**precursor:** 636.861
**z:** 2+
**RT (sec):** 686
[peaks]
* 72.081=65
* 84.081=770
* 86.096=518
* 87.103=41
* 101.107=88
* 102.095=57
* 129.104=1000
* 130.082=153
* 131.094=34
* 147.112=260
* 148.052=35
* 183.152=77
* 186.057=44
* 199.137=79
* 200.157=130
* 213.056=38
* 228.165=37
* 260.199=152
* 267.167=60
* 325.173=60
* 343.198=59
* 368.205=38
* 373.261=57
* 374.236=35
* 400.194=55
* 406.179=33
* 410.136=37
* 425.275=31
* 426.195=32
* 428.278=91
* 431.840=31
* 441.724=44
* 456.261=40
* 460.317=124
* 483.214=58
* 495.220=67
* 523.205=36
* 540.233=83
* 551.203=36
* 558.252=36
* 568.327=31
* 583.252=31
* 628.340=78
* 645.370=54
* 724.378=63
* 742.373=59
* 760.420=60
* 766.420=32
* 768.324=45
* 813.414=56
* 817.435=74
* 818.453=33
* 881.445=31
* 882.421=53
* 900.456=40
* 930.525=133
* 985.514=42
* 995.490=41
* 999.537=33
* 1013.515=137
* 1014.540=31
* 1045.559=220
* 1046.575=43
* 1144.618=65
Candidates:
* KVDLGDNASIIK: 0.99
PTMs: none
Calculated mass: 1271.7085 Da
Intensity explained: 72%
Bond coverage: 11 of 11
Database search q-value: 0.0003
Residues the ladder does not order: none
Fragment assignments:
129.104 → y1-H2O
84.081 → imm K-NH3
86.096 → imm L/I
147.112 → y1
1045.559 → y10
130.082 → y1-NH3
260.199 → y2
1013.515 → b10
930.525 → y9
460.317 → y4
101.107 → a1
628.340 → b6
817.435 → y8
72.081 → imm V
1144.618 → y11
724.378 → b7-H2O
760.420 → y7
742.373 → b7
343.198 → b3
813.414 → b8
645.370 → y6
882.421 → b9-H2O
441.724 → b9-H2O++
1046.575 → y10 M+1
995.490 → b10-H2O
900.456 → b9
228.165 → b2

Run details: Sample origin: Apis mellifera. The study catalogues the proteins of honeybee sperm. Sperm was separated from seminal fluid of pooled ejaculates from sexually mature males and analysed by 2D PAGE with LC-MS of spots and by gel-free MudPIT. Sample conditions: material: sperm; time: adult male, 2-3 weeks after emergence; method: MudPIT, strong cation exchange then C18, Agilent QTOF. Digest: trypsin.